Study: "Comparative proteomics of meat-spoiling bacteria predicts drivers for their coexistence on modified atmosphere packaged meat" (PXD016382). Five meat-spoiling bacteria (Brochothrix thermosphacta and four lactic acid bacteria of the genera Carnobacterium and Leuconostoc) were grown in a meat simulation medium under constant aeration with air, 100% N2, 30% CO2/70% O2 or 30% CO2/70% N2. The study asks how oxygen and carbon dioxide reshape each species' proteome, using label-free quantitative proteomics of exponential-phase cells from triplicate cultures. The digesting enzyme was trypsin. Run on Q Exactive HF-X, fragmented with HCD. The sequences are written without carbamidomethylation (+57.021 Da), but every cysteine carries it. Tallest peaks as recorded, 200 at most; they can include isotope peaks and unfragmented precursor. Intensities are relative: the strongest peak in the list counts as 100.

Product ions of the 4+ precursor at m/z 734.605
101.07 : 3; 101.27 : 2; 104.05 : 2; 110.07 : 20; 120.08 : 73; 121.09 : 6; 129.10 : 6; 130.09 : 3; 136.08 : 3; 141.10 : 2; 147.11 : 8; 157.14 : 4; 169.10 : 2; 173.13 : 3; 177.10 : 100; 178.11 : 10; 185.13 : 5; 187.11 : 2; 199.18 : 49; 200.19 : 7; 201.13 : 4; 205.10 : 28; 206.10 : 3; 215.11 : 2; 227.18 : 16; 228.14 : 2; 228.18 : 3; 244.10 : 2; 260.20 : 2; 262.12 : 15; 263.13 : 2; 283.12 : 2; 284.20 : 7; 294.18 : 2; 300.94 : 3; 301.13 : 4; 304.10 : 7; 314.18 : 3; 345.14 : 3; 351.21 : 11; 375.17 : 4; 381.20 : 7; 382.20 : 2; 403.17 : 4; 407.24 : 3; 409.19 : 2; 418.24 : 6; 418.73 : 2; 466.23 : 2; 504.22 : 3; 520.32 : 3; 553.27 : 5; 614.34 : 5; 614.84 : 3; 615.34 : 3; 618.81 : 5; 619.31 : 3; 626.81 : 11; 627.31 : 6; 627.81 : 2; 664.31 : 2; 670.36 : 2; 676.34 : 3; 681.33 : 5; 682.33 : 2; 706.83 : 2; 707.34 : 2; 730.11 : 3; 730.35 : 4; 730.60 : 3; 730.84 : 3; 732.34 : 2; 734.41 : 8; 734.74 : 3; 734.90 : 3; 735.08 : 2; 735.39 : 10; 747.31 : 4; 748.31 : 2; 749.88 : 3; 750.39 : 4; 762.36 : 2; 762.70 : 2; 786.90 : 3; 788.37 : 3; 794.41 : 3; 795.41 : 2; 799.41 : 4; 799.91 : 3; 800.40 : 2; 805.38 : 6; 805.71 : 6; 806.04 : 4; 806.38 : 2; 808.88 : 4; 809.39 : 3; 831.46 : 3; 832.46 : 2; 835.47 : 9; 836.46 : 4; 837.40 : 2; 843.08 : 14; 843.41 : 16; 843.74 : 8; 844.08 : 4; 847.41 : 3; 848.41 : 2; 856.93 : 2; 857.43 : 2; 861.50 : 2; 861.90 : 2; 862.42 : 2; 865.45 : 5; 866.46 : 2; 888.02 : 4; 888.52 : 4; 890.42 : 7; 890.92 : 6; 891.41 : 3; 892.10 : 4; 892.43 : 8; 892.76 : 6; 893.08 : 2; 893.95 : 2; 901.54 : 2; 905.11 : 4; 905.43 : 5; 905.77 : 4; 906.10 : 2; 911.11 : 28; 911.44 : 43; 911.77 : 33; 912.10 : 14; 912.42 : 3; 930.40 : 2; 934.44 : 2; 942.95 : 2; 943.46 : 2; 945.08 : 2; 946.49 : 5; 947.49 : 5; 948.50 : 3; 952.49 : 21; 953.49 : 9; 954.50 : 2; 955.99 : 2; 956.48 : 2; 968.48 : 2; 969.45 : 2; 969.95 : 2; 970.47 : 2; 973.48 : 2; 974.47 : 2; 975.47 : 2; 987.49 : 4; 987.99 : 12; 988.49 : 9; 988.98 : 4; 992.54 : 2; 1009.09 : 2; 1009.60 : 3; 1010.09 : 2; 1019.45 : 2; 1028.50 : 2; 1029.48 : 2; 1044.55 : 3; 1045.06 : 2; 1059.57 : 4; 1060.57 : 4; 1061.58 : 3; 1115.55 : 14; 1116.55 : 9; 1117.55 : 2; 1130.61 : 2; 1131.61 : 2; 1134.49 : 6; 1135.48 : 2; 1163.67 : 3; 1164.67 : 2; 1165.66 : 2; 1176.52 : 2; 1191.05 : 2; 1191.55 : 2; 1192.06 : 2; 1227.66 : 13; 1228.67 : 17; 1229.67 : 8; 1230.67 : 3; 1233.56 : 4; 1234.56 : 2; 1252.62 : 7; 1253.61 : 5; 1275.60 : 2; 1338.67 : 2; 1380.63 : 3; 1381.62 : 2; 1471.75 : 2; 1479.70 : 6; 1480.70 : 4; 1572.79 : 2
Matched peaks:
147.11	y1
294.18	y2
351.21	y3
466.23	y4
553.27	y5
681.33	y6
794.41	y7
865.45	y8
952.49	y9
1252.62	y11
626.81	y11^2
676.34	y12^2
749.88	y13^2
799.41	y14^2
856.93	y15^2
942.95	y17^2
762.36	y20^3
805.38	y21^3
843.08	y22^3
892.10	y23^3
911.11	y24^3
205.10	b2
262.12	b3
129.10	y1-H2O
130.09	y1-NH3
664.31	y6-NH3
934.44	y17-NH3^2
177.10	a2
730.35	parent-NH3^4
157.14	int. AI-CO
185.13	int. AI
187.11	int. DV-CO
215.11	int. DV
301.13	int. H[Oxidation]F
101.07	Q immonium
110.07	H immonium
120.08	F immonium
121.09	F immonium 13C
178.11	a2 13C
206.10	b2 13C
263.13	b3 13C
627.31	y11^2 13C
627.81	y11^2 13C2
730.60	parent-NH3^4 13C
730.84	parent-NH3^4 13C2
762.70	y20^3 13C
795.41	y7 13C
799.91	y14^2 13C
805.71	y21^3 13C
806.04	y21^3 13C2
806.38	y21^3 13C3
843.41	y22^3 13C
843.74	y22^3 13C2
844.08	y22^3 13C3
857.43	y15^2 13C
866.46	y8 13C
911.44	y24^3 13C
911.77	y24^3 13C2
912.10	y24^3 13C3
953.49	y9 13C
954.50	y9 13C2
1253.61	y11 13C
Interpretation: GFGFIEREDGDDVFVH[Oxidation]FSAIQSDGFK (weak)
Neutral mass: 2934.391 Da